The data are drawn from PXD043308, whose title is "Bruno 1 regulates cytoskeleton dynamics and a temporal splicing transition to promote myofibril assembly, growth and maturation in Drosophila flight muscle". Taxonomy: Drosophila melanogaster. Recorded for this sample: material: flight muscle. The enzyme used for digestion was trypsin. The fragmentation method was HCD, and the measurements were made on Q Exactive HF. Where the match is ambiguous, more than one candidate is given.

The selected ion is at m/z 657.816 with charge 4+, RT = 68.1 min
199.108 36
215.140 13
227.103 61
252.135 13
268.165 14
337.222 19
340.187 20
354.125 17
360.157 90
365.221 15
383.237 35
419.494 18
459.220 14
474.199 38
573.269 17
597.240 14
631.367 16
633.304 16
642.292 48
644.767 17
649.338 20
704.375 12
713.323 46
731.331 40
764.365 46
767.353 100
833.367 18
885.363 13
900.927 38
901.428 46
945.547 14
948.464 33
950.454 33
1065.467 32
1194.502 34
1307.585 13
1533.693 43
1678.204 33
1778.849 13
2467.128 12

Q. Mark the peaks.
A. y3 +HVK = 383.237 | y5 +EH = 649.338 | y6 +D = 764.365 | y7 +W = 950.454 | y8 +D = 1065.467 | y9 +E = 1194.502 | y10 +L = 1307.585 | y12 +PE = 1533.693 | y12²⁺ = 767.353 | y15²⁺ +PGL = 900.927 | y16³⁺ +P = 633.304 | b4 = 474.199 | b5 +V = 573.269 | b7 +SA = 731.331 | y4-NH3²⁺ = 252.135 | b6-H2O = 642.292 | b7-H2O = 713.323 | int(PE-CO) = 199.108 | int(PE) = 227.103 | int(PGL) = 268.165 | int(LPE) = 340.187 | int(PFD) = 360.157 | int(PFDV) = 459.220 | y15²⁺ 13C = 901.428

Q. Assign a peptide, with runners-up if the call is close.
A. {"NPFDVSAPPGLPELEDWDEHHVK": 0.99}

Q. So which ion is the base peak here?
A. At m/z 767.353: y12²⁺, corresponding to the last 12 residues (PELEDWDEHHVK), charge 2+.